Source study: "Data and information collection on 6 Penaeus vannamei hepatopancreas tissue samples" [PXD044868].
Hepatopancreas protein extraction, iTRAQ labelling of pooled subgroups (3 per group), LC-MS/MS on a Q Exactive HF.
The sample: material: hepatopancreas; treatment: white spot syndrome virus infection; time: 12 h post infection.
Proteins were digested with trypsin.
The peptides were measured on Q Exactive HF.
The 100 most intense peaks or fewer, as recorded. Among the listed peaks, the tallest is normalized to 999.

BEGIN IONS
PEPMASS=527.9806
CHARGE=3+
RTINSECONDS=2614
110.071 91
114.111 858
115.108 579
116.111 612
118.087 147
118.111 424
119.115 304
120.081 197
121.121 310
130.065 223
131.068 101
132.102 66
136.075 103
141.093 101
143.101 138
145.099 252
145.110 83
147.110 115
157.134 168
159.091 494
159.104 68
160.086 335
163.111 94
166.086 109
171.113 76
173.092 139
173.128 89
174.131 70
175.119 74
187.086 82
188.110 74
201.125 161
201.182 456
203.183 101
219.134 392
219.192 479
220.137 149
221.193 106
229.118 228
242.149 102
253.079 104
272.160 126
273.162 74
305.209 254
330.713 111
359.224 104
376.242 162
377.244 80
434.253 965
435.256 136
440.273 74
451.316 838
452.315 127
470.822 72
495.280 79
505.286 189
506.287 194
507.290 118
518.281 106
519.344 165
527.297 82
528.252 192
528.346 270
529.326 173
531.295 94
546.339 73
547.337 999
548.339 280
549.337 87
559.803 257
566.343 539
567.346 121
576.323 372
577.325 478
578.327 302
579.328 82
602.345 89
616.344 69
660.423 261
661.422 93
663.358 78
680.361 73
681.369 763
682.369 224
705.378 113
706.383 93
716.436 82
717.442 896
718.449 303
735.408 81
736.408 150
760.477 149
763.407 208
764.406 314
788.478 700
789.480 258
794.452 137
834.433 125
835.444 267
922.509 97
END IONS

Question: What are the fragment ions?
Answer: 451.316 y1 +K[+304.2054]; 566.343 y2 +D; 681.369 y3 +D; 794.452 y4 +L; 922.509 y6 +GA; 434.253 b1 +[+304.2054]-E; 547.337 b2 +I; 660.423 b3 +L; 717.442 b4 +G; 788.478 b5 +A; 663.358 y3-H2O; 519.344 a2; 242.149 LGA internal; 305.209 cleaved tag; 114.111 reporter ion; 115.108 reporter ion; 116.111 reporter ion; 118.111 reporter ion; 119.115 reporter ion; 121.121 reporter ion; 435.256 b1 M+1; 452.315 y1 M+1; 548.339 b2 M+1; 567.346 y2 M+1; 661.422 b3 M+1; 682.369 y3 M+1; 718.449 b4 M+1; 789.480 b5 M+1

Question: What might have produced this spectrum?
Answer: [+304.2054]-EILGALDDK[+304.2054] - very high

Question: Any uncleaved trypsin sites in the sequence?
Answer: None.